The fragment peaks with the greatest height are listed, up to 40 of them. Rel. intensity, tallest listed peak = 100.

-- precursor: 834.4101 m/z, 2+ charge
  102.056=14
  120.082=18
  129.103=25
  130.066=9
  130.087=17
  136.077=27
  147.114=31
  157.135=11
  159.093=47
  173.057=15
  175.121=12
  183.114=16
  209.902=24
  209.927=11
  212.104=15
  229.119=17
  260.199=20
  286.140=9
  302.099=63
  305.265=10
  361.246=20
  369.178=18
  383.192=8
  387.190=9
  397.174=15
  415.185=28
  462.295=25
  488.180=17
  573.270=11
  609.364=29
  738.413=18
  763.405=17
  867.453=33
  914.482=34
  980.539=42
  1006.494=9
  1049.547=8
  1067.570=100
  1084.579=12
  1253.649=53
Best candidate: LN(deam)GEWSLEEFTTLK [confident]
Mods: deamidation on N2 | Formula: C76H114N16O26 | Calculated monoisotopic mass: 1666.8090 Da | Error: -2.0 ppm | Matched intensity: 73% | Bond coverage: 12 of 13 | Source protein: Benzaldehyde dehydrogenase YfmT (yfmT, O06478) | Location: 459-472 | Protein's organism: Bacillus subtilis | Residues the ladder does not order: L1-N2
Matched peaks: 102.06 [E immonium], 120.08 [F immonium], 129.10 [y1-H2O], 130.09 [y1-NH3], 147.11 [y1], 159.09 [W immonium], 173.06 [internal N(deam)G], 229.12 [b2], 260.20 [y2], 286.14 [b3], 302.10 [internal N(deam)GE], 361.25 [y3], 387.19 [a4], 397.17 [b4-H2O], 415.19 [b4], 462.30 [y4], 488.18 [internal N(deam)GEW], 609.36 [y5], 738.41 [y6], 867.45 [y7], 980.54 [y8], 1067.57 [y9], 1253.65 [y10]

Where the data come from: The sample comes from Bacillus subtilis subsp. subtilis str. 168. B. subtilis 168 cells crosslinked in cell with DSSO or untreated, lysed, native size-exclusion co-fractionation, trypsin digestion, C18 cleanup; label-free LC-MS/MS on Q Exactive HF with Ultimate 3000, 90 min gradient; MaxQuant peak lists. Recorded for this sample: strain: 168. Protease for the digest: trypsin.